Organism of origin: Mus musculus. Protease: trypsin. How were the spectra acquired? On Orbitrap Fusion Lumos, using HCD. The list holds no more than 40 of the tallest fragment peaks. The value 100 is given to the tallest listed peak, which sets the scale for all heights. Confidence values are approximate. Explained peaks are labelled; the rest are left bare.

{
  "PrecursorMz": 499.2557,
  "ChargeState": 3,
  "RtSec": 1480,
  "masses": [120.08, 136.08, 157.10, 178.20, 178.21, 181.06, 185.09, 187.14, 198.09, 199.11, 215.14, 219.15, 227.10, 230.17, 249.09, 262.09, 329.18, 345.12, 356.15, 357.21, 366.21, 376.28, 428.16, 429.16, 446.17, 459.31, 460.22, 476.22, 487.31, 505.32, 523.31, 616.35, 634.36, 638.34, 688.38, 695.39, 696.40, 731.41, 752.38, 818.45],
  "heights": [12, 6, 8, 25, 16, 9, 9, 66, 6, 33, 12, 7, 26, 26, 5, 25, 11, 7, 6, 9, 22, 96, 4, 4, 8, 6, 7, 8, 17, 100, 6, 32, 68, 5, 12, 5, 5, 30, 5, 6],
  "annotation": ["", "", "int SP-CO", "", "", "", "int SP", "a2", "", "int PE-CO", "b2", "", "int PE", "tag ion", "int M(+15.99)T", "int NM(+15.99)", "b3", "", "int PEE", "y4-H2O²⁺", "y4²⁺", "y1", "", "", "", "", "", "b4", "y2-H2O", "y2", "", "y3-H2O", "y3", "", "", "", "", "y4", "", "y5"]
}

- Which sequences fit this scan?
  - TLNM(+15.99)TTSPEEK(+229.16): confident, 99%